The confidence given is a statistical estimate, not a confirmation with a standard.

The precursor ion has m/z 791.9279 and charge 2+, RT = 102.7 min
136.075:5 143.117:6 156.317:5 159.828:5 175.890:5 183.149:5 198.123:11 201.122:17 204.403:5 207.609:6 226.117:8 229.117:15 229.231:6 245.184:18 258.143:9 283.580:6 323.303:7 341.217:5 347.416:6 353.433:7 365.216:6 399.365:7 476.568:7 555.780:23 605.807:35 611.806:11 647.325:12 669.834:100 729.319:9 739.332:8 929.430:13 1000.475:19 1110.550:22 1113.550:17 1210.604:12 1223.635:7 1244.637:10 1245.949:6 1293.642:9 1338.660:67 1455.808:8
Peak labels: 198.123 [a2] | 201.122 [int SI] | 226.117 [b2] | 229.117 [int LD] | 245.184 [y2] | 555.780 [b10^2] | 669.834 [b12^2] | 1110.550 [b10] | 1223.635 [b11] | 1244.637 [y11] | 1338.660 [b12]
Possible identities:
1) (cam)-APIASIHSFELDLL - 35%
Precursor neutral mass: 1581.841 Da

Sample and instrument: Source species: Homo sapiens. Enzyme used for proteolysis: trypsin. Instrument: Orbitrap Fusion Lumos, HCD.